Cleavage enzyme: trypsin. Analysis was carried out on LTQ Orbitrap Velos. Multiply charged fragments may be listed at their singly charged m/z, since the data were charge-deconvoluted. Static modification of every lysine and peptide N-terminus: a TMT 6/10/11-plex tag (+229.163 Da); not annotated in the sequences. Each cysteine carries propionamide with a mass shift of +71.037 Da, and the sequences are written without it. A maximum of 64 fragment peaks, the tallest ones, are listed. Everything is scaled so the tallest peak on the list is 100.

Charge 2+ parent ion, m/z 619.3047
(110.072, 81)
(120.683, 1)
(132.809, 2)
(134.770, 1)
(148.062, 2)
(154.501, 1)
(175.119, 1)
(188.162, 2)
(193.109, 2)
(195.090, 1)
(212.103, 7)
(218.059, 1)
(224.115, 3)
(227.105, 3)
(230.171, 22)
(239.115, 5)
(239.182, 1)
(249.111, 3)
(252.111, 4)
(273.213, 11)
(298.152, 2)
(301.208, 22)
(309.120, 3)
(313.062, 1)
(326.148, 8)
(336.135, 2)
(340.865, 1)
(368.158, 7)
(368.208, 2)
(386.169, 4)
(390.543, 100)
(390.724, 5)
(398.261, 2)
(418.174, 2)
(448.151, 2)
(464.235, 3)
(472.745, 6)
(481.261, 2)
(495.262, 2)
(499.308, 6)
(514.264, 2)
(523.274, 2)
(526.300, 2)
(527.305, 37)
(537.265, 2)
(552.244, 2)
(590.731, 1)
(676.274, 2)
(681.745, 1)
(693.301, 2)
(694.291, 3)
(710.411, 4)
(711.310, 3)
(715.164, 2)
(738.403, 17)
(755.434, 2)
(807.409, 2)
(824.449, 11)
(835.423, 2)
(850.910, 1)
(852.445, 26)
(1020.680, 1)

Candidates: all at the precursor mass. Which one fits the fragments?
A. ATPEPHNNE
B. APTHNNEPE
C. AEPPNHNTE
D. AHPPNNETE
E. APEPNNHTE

E fits best.

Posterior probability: 99%
Annotated peaks: imm(H) = 110.072, y1 = 148.062, int(PN) = 212.103, int(NH-CO) = 224.115, int(PE) = 227.105, whole tag = 230.171, int(HT) = 239.115, y2 = 249.111, int(NH) = 252.111, a1 = 273.213, b1 = 301.208, int(PNN) = 326.148, y3-H2O = 368.158, y3 = 386.169, b2 = 398.261, b7++ = 495.262, a3 = 499.308, b3 = 527.305, b8-NH3++ = 537.265, int(PEPNN) = 552.244, y6-H2O = 693.301, y6-NH3 = 694.291, a5 = 710.411, y6 = 711.310, b5 = 738.403, a6 = 824.449, b6-NH3 = 835.423, b6 = 852.445